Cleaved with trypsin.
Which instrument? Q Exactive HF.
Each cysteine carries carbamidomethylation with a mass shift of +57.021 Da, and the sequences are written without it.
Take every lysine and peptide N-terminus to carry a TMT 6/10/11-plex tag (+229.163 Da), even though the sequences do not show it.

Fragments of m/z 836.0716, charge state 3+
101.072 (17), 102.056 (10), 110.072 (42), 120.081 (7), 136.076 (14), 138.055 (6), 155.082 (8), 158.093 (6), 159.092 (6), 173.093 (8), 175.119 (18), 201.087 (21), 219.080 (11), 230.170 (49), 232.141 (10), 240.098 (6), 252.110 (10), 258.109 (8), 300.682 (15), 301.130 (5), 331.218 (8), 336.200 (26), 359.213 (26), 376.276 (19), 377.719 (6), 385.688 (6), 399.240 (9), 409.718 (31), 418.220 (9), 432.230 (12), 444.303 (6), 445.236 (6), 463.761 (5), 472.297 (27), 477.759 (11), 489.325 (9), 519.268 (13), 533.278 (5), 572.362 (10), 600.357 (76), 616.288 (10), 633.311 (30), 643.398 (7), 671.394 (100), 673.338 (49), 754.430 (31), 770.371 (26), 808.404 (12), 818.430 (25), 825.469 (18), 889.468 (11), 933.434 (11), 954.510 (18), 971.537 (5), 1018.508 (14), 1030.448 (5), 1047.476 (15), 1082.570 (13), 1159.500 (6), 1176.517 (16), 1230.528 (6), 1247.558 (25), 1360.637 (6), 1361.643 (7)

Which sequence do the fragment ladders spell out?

The precursor, m/z 836.0716 with charge state 3+, has neutral mass 2505.193 Da.

Here is the y series, read from the C-terminus and starting from water plus a proton (19.018):
y1 175.119: +156.101 = R
y2 232.141: +57.022 = G
y3 418.220: +186.079 = W
y4 519.268: +101.048 = T
y5 633.311: +114.043 = N
y6 770.371: +137.060 = H
y7 933.434: +163.063 = Y
y8 1047.476: +114.042 = N
y9 1176.517: +129.041 = E
y10 1247.558: +71.041 = A
y11 1360.637: +113.079 = L/I
Between the last y ion and the whole peptide (MH+): 1145.56 = an unread stretch

b series (read from the N-terminus; start 1.007, a proton):
b1 359.213: +358.206 = E with the terminal +229.16
b2 472.297: +113.084 = L/I
b3 600.357: +128.060 = Q
b4 671.394: +71.037 = A
b5 818.430: +147.036 = M(+15.99)
b6 889.468: +71.038 = A
b7 1018.508: +129.040 = E

b 1018.508 plus y 1360.637 differs from the neutral mass plus two protons by 128.06 = Q

This spectrum was matched to ELQAM[Oxidation]AEQLAENYHNTWGR, which has a computed mass of 2505.191 Da. Telling L from I takes more than these masses.

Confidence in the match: 0.99
Matched peaks:
- y1, 175.119
- y2, 232.141
- y3, 418.220
- y4, 519.268
- y5, 633.311
- y6, 770.371
- y6++, 385.688
- y7, 933.434
- y8, 1047.476
- y9, 1176.517
- y10, 1247.558
- y11, 1360.637
- b1, 359.213
- b2, 472.297
- b3, 600.357
- b4, 671.394
- b5, 818.430
- b6, 889.468
- b7, 1018.508
- y1-NH3, 158.093
- y5-NH3, 616.288
- y8-NH3, 1030.448
- y9-NH3, 1159.500
- y10-NH3, 1230.528
- b5-CH4SO, 754.430
- b6-CH4SO, 825.469
- b7-CH4SO, 954.510
- b8-CH4SO, 1082.570
- a1, 331.218
- a2, 444.303
- a3, 572.362
- a4, 643.398
- int. AE-CO, 173.093
- int. AE, 201.087
- int. AM[Oxidation], 219.080
- int. EQ-H2O, 240.098
- int. HN, 252.110
- int. EQ, 258.109
- int. YH, 301.130
- Q immonium, 101.072
- E immonium, 102.056
- H immonium, 110.072
- Y immonium, 136.076
- W immonium, 159.092
- cleaved tag, 230.170
- y11 M+1, 1361.643